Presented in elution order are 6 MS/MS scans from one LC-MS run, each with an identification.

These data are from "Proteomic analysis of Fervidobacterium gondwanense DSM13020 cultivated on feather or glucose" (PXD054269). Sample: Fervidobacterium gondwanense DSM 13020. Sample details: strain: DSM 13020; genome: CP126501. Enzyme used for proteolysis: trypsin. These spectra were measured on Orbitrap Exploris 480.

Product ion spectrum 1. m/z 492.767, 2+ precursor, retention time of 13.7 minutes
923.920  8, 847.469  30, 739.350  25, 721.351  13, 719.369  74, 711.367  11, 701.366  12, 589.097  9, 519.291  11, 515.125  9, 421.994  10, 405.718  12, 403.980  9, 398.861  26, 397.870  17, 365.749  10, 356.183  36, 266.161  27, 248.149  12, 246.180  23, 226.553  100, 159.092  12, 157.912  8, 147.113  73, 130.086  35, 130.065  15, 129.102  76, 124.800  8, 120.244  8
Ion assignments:
mz,ion
147.113,y1 +K
246.180,y2 +V
519.291,y4 +SW
719.369,y6 +AE
847.469,y7 +K
266.161,b2 +HK
739.350,b6
129.102,y1-H2O
130.086,y1-NH3
701.366,y6-H2O
248.149,b2-H2O
159.092,imm(W)
Ranking:
#1 HKAESWVK, probability 99%

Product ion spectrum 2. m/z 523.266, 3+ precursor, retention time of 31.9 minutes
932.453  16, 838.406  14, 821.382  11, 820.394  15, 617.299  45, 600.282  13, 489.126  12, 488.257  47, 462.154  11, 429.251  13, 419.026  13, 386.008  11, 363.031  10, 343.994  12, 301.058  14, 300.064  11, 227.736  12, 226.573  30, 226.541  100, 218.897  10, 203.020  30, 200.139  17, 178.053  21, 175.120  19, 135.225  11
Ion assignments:
mz,ion
175.120,y1 +R
488.257,y4 +NAQ
617.299,y5 +E
932.453,y8 +DSL
838.406,b8
600.282,y5-NH3
820.394,b8-H2O
821.382,b8-NH3
200.139,a2
Ranking:
#1 NLIHASDSLENAQR, probability 90%

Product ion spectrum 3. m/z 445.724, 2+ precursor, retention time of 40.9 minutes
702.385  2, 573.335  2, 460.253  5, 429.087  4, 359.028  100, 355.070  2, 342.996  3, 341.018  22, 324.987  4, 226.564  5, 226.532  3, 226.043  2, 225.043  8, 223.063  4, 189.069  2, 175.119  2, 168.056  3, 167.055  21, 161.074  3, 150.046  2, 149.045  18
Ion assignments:
mz,ion
175.119,y1 +R
460.253,y4 +GID
573.335,y5 +I
702.385,y6 +E
189.069,b2 +GM
161.074,a2
Ranking:
#1 GMEIGIDR, probability 90%

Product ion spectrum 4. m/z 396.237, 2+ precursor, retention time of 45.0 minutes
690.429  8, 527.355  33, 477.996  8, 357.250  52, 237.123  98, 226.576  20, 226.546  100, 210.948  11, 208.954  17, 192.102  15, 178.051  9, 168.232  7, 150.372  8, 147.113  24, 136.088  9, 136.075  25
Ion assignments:
mz,ion
147.113,y1 +K
357.250,y3 +PI
527.355,y5 +GL
690.429,y6 +Y
237.123,a2
136.075,imm(Y)
Ranking:
#1 TYGLPIK, probability 95%

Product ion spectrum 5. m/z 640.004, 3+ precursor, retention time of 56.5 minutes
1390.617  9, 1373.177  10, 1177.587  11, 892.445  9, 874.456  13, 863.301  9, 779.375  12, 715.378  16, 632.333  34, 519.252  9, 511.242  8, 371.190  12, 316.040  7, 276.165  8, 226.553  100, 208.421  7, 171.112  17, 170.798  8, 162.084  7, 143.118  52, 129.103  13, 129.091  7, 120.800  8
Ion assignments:
mz,ion
276.165,y2 +TR
519.252,y4 +EN
632.333,y5 +L
779.375,y6 +M(ox)
892.445,y7 +L
1177.587,y10 +GEV
874.456,y15^2
171.112,b2 +AV
371.190,b4 +AE
143.118,a2
Ranking:
#1 AVAELKEGEVLM(ox)LENTR, probability 99%

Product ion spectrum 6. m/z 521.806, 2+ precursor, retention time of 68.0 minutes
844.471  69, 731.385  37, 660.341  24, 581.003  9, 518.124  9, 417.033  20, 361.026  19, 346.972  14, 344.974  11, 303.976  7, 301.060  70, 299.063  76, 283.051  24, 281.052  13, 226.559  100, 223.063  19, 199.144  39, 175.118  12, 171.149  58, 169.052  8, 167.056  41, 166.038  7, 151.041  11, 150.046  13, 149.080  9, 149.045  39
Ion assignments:
mz,ion
175.118,y1 +R
660.341,y5
731.385,y6 +A
844.471,y7 +L
199.144,b2 +VV
171.149,a2
Ranking:
#1 VVLAGWIER, probability 98%